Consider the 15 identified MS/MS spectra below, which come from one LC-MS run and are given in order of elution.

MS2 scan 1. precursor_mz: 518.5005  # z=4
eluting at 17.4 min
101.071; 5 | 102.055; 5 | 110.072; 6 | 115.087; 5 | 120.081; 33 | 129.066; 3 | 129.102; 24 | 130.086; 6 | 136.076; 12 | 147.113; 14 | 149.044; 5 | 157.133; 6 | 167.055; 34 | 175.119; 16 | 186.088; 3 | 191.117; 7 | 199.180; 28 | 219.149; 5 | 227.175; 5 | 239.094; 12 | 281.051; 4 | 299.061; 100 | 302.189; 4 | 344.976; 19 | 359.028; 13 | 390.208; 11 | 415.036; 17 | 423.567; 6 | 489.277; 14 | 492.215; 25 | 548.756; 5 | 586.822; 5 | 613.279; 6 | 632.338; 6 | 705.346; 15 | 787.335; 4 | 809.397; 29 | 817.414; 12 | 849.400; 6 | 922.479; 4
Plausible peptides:
1) TRDDHTQELQAASEVQSR [90%]
Monoisotopic mass: 2069.9726 Da
Protein: Uncharacterized protein (PTTT1_LOCUS34342, A0A8J9TRV5)
Neutral mass: 2069.973 Da
Order taken from the database: T1-E8, Q10-A12, S13-E14, Q16-S17
Fragment ions: y1 = 175.119 | y3 = 390.208 | y4 = 489.277 | y6 = 705.346 | b8^2 = 492.215 | b9^2 = 548.756 | immonium Q = 101.071 | immonium E = 102.055 | immonium H = 110.072

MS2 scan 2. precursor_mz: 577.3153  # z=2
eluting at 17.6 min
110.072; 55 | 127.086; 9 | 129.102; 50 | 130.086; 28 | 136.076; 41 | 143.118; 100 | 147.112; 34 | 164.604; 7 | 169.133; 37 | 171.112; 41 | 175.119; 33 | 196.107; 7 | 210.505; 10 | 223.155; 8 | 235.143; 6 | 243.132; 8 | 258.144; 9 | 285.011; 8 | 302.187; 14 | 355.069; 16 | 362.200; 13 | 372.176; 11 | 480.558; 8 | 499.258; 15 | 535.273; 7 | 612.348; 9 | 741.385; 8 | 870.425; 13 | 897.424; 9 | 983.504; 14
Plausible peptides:
1) AVLEEIHSQK [99%]
Monoisotopic mass: 1152.6139 Da
Protein: Uncharacterized protein (PTTT1_LOCUS55746, A0A8J9X816)
Neutral mass: 1152.616 Da
Order taken from the database: A1-V2, S8-Q9
Fragment ions: y1 = 147.112 | y3 = 362.200 | y4 = 499.258 | y5 = 612.348 | y6 = 741.385 | y7 = 870.425 | y8 = 983.504 | b2 = 171.112 | y1-18 = 129.102 | y1-17 = 130.086 | y2-17 = 258.144 | a2 = 143.118 | int(LE) = 243.132 | int(LEE) = 372.176 | immonium H = 110.072

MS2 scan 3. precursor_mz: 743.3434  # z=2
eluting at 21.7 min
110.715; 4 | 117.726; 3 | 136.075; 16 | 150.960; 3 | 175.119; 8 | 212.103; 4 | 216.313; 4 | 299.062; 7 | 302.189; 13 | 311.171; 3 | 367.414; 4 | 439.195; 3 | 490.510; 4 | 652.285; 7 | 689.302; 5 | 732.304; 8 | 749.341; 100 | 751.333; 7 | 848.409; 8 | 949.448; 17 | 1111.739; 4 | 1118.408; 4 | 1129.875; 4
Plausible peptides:
1) YSGTQTVPPC[+57.0215]YGR [90%]
Monoisotopic mass: 1484.6718 Da
Protein: carbonic anhydrase (PHATRDRAFT_44526, B7FUE7)
Neutral mass: 1484.672 Da
Order taken from the database: Y1-Q5, P9-G12
Fragment ions: y1 = 175.119 | y5 = 652.285 | y6 = 749.341 | y7 = 848.409 | y8 = 949.448 | y6-17 = 732.304 | immonium Y = 136.075

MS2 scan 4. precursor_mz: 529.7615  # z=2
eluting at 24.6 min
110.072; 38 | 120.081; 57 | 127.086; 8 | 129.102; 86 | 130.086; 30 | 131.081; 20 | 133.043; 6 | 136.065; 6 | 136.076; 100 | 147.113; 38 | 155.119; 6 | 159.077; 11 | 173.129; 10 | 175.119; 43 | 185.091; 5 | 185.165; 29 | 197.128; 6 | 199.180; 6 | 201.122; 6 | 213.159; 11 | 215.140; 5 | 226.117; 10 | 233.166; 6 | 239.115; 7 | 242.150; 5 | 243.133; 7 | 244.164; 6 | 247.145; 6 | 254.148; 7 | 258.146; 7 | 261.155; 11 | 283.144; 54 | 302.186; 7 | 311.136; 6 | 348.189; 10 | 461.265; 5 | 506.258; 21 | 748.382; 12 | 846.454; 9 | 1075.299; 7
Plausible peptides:
1) YFIESASNK [99%]
Monoisotopic mass: 1057.5080 Da
Protein: Methyltransferase type 11 domain-containing protein (PTTT1_LOCUS7345, A0A8J9SPL4)
Neutral mass: 1057.508 Da
Order taken from the database: Y1-F2, I3-E4, S5-A6
Fragment ions: y1 = 147.113 | y2 = 261.155 | y3 = 348.189 | y5 = 506.258 | y7 = 748.382 | b2 = 311.136 | y1-18 = 129.102 | y1-17 = 130.086 | a2 = 283.144 | int(SA-28) = 131.081 | int(SA) = 159.077 | int(IE-28) = 215.140 | int(IE) = 243.133 | immonium F = 120.081 | immonium Y = 136.076

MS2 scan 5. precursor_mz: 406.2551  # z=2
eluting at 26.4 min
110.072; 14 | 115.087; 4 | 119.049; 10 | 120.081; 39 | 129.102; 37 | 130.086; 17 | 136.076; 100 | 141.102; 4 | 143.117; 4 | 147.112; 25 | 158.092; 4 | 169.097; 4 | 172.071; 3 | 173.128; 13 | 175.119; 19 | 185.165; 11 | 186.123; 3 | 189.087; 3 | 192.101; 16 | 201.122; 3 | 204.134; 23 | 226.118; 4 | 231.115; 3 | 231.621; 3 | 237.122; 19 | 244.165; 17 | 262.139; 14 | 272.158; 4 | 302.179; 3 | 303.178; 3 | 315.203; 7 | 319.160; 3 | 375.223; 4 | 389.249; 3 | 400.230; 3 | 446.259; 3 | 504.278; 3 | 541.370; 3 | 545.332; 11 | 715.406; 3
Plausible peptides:
1) NGVLLAPK [99%]
Monoisotopic mass: 810.4963 Da
Protein: 4a-hydroxytetrahydrobiopterin dehydratase (PHATRDRAFT_31544, B7FRM1)
Neutral mass: 810.496 Da
Order taken from the database: N1-G2
Fragment ions: y1 = 147.112 | y2 = 244.165 | y3 = 315.203 | y5 = 541.370 | b2 = 172.071 | y1-18 = 129.102 | y1-17 = 130.086

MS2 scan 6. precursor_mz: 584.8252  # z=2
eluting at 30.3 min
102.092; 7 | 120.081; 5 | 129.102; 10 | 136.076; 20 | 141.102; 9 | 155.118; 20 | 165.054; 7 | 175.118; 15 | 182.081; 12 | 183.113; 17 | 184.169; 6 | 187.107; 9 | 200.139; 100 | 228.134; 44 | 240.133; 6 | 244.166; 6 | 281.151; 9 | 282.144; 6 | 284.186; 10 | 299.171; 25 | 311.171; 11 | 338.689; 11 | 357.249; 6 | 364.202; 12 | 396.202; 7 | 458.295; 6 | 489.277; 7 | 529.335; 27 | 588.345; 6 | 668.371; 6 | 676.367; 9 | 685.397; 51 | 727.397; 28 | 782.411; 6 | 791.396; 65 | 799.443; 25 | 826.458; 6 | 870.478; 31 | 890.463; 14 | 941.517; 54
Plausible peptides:
1) NIAANPVNISR [99%]
Monoisotopic mass: 1167.6360 Da
Protein: Mitochondrial carrier (PTTT1_LOCUS15778, A0A8J9X3F5)
Neutral mass: 1167.636 Da
Order taken from the database: N1-I2, N8-S10
Fragment ions: y1 = 175.118 | y4 = 489.277 | y5 = 588.345 | y6 = 685.397 | y7 = 799.443 | y8 = 870.478 | y9 = 941.517 | b2 = 228.134 | b3 = 299.171 | y6-17 = 668.371 | y7-17 = 782.411 | b3-17 = 282.144 | b9-17 = 890.463 | a2 = 200.139 | int(NPV) = 311.171

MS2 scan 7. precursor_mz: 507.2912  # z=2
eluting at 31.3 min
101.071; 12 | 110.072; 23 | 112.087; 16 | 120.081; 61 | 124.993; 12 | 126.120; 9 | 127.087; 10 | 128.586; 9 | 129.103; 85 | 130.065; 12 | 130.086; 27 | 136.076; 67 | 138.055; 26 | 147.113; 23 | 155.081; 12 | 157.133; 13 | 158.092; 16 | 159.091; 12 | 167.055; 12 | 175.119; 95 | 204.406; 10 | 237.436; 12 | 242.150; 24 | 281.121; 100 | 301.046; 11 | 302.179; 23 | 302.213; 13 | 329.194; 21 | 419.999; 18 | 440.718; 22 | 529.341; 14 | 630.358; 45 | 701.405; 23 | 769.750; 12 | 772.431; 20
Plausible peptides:
1) AGIAASLTPGR [99%]
Monoisotopic mass: 1012.5665 Da
Protein: Fe-S metabolism associated domain-containing protein (PTTT1_LOCUS52231, A0A8J9SH24)
Neutral mass: 1012.568 Da
Order taken from the database: A1-I3, S6-T8, P9-G10
Fragment ions: y1 = 175.119 | y3 = 329.194 | y6 = 630.358 | y8 = 772.431 | b3 = 242.150 | y1-17 = 158.092 | a2 = 101.071 | immonium R-17 = 112.087

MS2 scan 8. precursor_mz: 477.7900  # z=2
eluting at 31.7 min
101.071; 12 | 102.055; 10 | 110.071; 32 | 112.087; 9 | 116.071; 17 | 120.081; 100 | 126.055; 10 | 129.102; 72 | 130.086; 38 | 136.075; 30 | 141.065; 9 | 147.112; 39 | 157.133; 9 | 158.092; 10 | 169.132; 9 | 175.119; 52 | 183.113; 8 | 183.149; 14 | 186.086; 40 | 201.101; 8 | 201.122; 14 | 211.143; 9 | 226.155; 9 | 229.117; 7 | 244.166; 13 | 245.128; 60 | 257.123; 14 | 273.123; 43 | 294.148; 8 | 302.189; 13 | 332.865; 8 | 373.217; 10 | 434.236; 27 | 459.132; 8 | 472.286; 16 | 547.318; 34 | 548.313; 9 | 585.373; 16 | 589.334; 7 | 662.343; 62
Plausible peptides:
1) ANALIVPTR [99%]
Monoisotopic mass: 953.5658 Da
Protein: Uncharacterized protein (PHATRDRAFT_40031, B7GAA3)
Neutral mass: 953.565 Da
Order taken from the database: A1-N2, P7-T8
Fragment ions: y1 = 175.119 | y3 = 373.217 | y4 = 472.286 | y5 = 585.373 | b2 = 186.086 | b3 = 257.123 | a2 = 158.092 | immonium R-17 = 112.087

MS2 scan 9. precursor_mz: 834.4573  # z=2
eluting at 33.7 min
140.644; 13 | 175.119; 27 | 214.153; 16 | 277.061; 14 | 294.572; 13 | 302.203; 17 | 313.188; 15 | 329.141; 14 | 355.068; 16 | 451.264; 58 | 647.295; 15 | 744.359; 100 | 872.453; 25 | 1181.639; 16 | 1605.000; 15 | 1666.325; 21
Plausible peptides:
1) QIAQELLKPGGSEAAR [90%]
Monoisotopic mass: 1666.9002 Da
Protein: Band 7 domain-containing protein (PTTT1_LOCUS1349, A0A8J9SD25)
Neutral mass: 1666.900 Da
Order taken from the database: Q1-A3, Q4-L7, P9-A15
Fragment ions: y1 = 175.119 | y8 = 744.359 | y9 = 872.453 | b3 = 313.188 | a2 = 214.153

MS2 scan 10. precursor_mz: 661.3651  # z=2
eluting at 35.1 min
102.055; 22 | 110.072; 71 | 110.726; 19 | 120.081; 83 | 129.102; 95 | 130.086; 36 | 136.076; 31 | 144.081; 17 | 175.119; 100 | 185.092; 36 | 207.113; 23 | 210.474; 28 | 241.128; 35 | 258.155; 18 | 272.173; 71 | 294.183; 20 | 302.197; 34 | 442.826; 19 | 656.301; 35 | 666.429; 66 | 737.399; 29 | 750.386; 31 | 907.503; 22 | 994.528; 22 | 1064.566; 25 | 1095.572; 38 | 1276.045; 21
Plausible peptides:
1) TRPADDLPPALR [90%]
Monoisotopic mass: 1320.7150 Da
Protein: Uncharacterized protein (PHATRDRAFT_36211, B7G0P8)
Neutral mass: 1320.716 Da
Order taken from the database: T1-R2, P3-D6, L7-L11
Fragment ions: y1 = 175.119 | y6 = 666.429 | y10 = 1064.566 | b2 = 258.155 | b6 = 656.301 | b2-17 = 241.128

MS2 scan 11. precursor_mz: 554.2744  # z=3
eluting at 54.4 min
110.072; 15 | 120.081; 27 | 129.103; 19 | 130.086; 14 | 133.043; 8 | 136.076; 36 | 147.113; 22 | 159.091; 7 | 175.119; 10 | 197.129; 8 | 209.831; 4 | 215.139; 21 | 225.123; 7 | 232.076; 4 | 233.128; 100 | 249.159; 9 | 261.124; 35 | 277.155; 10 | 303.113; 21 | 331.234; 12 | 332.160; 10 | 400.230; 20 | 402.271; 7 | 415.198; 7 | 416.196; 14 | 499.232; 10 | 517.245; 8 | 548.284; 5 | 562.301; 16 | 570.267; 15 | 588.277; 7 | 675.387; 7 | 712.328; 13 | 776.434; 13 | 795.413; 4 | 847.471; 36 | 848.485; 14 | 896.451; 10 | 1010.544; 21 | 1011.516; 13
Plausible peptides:
1) AQEALHDTFTFPGAR [90%]
Monoisotopic mass: 1659.8005 Da
Protein: RRM domain-containing protein (PHATRDRAFT_42828, B7FPP7)
Neutral mass: 1659.801 Da
Order taken from the database: A1-D7, F9-F11, P12-A14
Fragment ions: y1 = 175.119 | y4 = 400.230 | y7 = 795.413 | y8 = 896.451 | immonium H = 110.072 | immonium F = 120.081

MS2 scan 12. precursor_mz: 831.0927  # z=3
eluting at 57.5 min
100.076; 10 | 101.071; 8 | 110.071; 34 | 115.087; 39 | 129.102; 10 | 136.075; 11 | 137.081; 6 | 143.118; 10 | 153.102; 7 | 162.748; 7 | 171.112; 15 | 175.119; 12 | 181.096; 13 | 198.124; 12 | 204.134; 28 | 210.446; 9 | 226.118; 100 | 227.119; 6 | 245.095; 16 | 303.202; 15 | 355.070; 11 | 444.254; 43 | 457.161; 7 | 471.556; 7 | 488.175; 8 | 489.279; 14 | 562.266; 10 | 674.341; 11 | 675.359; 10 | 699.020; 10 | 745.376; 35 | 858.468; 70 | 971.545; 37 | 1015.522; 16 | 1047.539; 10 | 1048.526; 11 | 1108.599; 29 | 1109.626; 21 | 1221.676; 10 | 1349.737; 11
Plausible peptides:
1) ATPQPM[+15.9949]QDGTVQLHILATEAPTR [90%]
Monoisotopic mass: 2490.2537 Da
Neutral mass: 2490.256 Da
Order taken from the database: A1-Q4, P5-V11, T18-E19, A20-T22
Fragment ions: y1 = 175.119 | y4 = 444.254 | y6 = 674.341 | y7 = 745.376 | y8 = 858.468 | y9 = 971.545 | y10 = 1108.599 | y11 = 1221.676 | y12 = 1349.737 | y19^2 = 1047.539 | b19-18^2 = 1015.522 | int(PQ-28) = 198.124 | int(PQ) = 226.118 | int(PM[+15.9949]) = 245.095 | int(PM[+15.9949]QD) = 488.175 | immonium Q = 101.071 | immonium H = 110.071

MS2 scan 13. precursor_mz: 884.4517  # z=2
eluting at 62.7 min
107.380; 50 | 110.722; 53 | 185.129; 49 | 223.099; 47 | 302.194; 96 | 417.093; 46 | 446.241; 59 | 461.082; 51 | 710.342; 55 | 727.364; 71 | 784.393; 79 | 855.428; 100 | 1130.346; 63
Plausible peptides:
1) ALAEWTIQAGPPSPSSR [90%]
Monoisotopic mass: 1766.8951 Da
Protein: Uncharacterized protein (PTTT1_LOCUS54102, A0A8J9TGN2)
Neutral mass: 1766.889 Da
Order taken from the database: A1-L2, A3-Q8, P11-S13, P14-R17
Fragment ions: y4 = 446.241 | y7 = 727.364 | y8 = 784.393 | y9 = 855.428 | b2 = 185.129 | y7-17 = 710.342

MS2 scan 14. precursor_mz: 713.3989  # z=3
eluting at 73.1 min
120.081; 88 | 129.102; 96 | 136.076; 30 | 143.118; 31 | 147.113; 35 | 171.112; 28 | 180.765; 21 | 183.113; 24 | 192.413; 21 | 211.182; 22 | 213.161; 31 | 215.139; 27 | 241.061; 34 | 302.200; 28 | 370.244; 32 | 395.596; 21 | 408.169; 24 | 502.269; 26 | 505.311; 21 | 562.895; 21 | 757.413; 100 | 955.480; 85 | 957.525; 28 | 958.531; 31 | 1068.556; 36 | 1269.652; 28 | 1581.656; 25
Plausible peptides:
1) LAQREDLEIISIPDELRK [90%]
Monoisotopic mass: 2137.1743 Da
Protein: Uncharacterized protein (PTTT1_LOCUS6797, A0A8J9SZC6)
Neutral mass: 2137.175 Da
Order taken from the database: L1-E8, S11-I12, P13-R17
Fragment ions: y1 = 147.113 | y6 = 757.413 | y8 = 957.525 | b8 = 955.480 | b9 = 1068.556 | y1-18 = 129.102 | y8 M+1 = 958.531

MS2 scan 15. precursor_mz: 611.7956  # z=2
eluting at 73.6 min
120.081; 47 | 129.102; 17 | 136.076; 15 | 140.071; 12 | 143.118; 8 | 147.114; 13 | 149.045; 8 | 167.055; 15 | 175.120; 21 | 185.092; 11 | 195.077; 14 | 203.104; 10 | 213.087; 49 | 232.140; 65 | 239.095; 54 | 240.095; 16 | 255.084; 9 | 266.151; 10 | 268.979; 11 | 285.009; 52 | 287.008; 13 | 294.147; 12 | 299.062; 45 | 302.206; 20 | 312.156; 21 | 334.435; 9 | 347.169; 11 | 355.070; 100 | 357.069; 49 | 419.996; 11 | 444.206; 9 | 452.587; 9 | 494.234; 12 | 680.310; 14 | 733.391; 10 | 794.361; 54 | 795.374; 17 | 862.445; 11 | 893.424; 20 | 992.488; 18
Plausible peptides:
1) ETVVNWFDGR [99%]
Monoisotopic mass: 1221.5778 Da
Protein: RRM domain-containing protein (PTTT1_LOCUS53452, A0A8J9TZX2)
Neutral mass: 1221.577 Da
Order taken from the database: E1-T2
Fragment ions: y1 = 175.120 | y2 = 232.140 | y3 = 347.169 | y4 = 494.234 | y5 = 680.310 | y6 = 794.361 | y7 = 893.424 | y8 = 992.488 | b2-18 = 213.087 | b3-18 = 312.156 | a2 = 203.104 | immonium F = 120.081

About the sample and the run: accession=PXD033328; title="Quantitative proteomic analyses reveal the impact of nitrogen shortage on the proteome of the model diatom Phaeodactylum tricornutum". The sample was prepared from Phaeodactylum tricornutum. The study provides a reference proteome of the model diatom Phaeodactylum tricornutum under nitrogen shortage. Cells were grown for 7 days in triplicate flasks in nitrogen-rich (10N10P) or nitrate-free (00N10P) artificial seawater medium, and proteomes were compared by label-free quantitative proteomics. Conditions of this sample: strain: Pt1 CCMP2561; material: cells; time: 7 days. The digestion used trypsin. The mass spectrometer used was Q Exactive HF, with HCD as the fragmentation method.